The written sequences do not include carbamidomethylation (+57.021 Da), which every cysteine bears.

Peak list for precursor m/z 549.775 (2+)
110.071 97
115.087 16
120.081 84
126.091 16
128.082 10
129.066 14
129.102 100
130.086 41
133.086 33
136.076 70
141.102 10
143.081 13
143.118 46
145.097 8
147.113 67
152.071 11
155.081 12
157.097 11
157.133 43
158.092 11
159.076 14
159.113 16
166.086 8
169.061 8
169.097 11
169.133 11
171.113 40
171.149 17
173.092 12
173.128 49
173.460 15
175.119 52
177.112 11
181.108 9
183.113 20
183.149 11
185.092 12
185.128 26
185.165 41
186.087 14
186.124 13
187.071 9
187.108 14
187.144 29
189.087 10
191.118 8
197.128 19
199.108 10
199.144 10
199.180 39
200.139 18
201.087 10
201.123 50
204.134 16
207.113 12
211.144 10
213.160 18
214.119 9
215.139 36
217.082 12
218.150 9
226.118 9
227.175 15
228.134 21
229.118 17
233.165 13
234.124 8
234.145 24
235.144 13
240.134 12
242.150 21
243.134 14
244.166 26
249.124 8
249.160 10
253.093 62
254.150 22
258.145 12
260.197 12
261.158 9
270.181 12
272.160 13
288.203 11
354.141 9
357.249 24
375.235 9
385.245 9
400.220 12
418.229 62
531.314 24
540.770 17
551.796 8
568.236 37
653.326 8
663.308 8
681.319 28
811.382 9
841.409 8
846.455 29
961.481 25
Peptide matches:
#1 HDTVDIPSSK 0.99
Modified residues: none | Elemental formula: C46H75N13O18 | Monoisotopic mass: 1097.5353 Da | Precursor neutral mass: 1097.535 Da | Residues the ladder does not order: V4-D5, P7-S8
Assigned peaks:
imm H: 110.071
y1-H2O: 129.102
y1-NH3: 130.086
y1: 147.113
y2: 234.145
b2: 253.093
b3: 354.141
y4-H2O: 400.220
y4: 418.229
y5: 531.314
parent-H2O++: 540.770
b5: 568.236
a6: 653.326
b6-H2O: 663.308
b6: 681.319
y8: 846.455
y9: 961.481

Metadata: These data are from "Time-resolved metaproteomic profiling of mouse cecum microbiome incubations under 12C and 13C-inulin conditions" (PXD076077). Cleaved with trypsin. Instrument: Orbitrap Fusion, HCD.